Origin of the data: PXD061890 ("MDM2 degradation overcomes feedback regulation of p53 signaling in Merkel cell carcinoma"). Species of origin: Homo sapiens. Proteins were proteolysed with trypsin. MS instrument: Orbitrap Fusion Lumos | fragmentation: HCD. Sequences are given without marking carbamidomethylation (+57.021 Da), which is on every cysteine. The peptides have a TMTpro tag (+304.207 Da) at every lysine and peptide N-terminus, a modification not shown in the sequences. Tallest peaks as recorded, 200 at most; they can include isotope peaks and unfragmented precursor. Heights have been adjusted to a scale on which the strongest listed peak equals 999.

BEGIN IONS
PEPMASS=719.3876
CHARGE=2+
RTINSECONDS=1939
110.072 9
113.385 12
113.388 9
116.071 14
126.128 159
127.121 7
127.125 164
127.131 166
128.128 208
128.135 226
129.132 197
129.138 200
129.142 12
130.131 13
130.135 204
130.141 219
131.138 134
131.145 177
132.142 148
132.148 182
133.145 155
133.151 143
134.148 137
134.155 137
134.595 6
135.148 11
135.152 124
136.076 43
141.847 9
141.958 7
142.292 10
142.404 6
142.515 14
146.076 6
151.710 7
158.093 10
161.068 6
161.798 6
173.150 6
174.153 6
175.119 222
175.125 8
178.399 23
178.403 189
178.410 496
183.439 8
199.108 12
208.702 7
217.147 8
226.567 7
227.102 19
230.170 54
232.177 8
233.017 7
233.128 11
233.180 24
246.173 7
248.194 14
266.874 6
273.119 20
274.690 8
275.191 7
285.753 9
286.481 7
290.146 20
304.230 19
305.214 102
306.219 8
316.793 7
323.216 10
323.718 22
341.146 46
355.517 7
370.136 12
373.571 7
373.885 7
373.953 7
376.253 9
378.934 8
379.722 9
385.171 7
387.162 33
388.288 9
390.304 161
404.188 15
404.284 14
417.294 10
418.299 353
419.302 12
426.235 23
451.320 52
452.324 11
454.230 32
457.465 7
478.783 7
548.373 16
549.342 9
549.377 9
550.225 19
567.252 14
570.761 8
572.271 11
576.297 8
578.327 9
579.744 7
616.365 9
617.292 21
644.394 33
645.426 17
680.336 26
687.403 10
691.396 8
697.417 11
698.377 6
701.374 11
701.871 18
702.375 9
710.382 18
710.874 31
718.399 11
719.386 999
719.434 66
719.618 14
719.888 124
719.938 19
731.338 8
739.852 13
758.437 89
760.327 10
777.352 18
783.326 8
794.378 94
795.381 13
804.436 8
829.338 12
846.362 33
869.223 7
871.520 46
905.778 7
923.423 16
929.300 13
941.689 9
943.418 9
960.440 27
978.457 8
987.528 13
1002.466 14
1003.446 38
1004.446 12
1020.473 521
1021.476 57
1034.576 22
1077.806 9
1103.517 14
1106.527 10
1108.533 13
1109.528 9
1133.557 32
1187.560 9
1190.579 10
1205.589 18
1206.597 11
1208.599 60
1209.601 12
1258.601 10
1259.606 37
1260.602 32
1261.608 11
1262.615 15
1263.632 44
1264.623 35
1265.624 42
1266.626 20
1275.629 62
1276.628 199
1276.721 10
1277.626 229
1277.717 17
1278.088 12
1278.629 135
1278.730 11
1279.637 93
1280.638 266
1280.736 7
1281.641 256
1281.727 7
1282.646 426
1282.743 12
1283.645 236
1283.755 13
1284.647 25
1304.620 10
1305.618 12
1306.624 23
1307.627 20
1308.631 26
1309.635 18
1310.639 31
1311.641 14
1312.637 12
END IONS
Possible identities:
#1 LPENLYNDR	very high
Modifications: only the fixed ones; Monoisotopic mass: 1436.7584 Da; Mass error: +1.5 ppm; Matched intensity: 59%; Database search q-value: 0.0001; Species: Homo sapiens; Neutral mass: 1436.761 Da; Order not fixed by the main ion series: none
Explained peaks: y1 +R = 175.119; y2 +D = 290.146; y3 +N = 404.188; y4 +Y = 567.252; y5 +L = 680.336; y6 +N = 794.378; y7 +E = 923.423; y8 +P = 1020.473; b1 +L = 418.299; b3 +PE = 644.394; b4 +N = 758.437; b5 +L = 871.520; b6 +Y = 1034.576; y1-17 = 158.093; y2-17 = 273.119; y3-17 = 387.162; y4-17 = 550.225; y6-17 = 777.352; y8-18 = 1002.466; y8-17 = 1003.446; a1 = 390.304; precursor-18^2+ = 710.382; precursor-17^2+ = 710.874; precursor^2+ = 719.386; internal-PEN = 341.146; internal-PENL = 454.230; internal-PENLY = 617.292; internal-PENLYN = 731.338; immonium Y = 136.076; intact tag = 305.214; reporter = 126.128; reporter = 127.121; reporter = 127.125; reporter = 127.131; reporter = 128.128; reporter = 128.135; reporter = 129.132; reporter = 129.138; reporter = 129.142; reporter = 130.131; reporter = 130.135; reporter = 130.141; reporter = 131.138; reporter = 131.145; reporter = 132.142; reporter = 132.148; reporter = 133.145; reporter = 133.151; reporter = 134.148; reporter = 134.155; reporter = 135.148; reporter = 135.152; intact tag iso1 = 306.219; b1 iso1 = 419.302; precursor^2+ iso1 = 719.888; y6 iso1 = 795.381; y8-17 iso1 = 1004.446; y8 iso1 = 1021.476